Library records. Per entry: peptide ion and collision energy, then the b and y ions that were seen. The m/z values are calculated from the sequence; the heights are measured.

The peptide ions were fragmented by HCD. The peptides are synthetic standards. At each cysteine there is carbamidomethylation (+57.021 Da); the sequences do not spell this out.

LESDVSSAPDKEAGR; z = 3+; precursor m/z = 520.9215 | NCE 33
175.119 33 y1
232.140 13 y2
243.134 322 b2
280.661 9 y5²⁺
303.178 49 y3
330.166 20 b3
338.175 5 y6²⁺
386.701 145 y7²⁺
422.220 60 y8²⁺
432.220 39 y4
445.193 24 b4
465.736 70 y9²⁺
509.252 339 y10²⁺
544.261 7 b5
558.786 239 y11²⁺
560.315 79 y5
616.299 129 y12²⁺
631.293 7 b6
659.815 999 y13²⁺
675.342 30 y6
724.337 288 y14²⁺
772.395 327 y7
843.432 69 y8
886.415 7 b9
930.464 79 y9
1017.496 128 y10
1116.564 11 y11

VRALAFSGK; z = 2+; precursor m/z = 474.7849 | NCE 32
147.113 711 y1
204.134 999 y2
256.171 137 b5²⁺
256.177 137 b2
291.166 739 y3
327.214 54 b3
329.705 14 b6²⁺
373.221 29 b7²⁺
401.732 9 b8²⁺
425.251 50 y8²⁺
438.235 177 y4
440.298 179 b4
509.272 112 y5
511.335 797 b5
622.356 46 y6
658.404 794 b6
693.393 185 y7
745.436 497 b7
802.457 592 b8
849.494 11 y8

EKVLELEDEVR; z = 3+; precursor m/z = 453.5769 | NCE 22
175.119 110 y1
258.145 25 b2
259.632 61 y4²⁺
274.187 199 y2
300.174 30 b5²⁺
324.153 79 y5²⁺
356.716 30 b6²⁺
357.213 38 b3
380.695 183 y6²⁺
403.230 169 y3
421.237 38 b7²⁺
445.217 8 y7²⁺
470.297 37 b4
518.257 999 y4
551.293 8 y9²⁺
599.340 248 b5
647.299 656 y5
712.424 105 b6
760.384 142 y6
841.467 9 b7
889.426 11 y7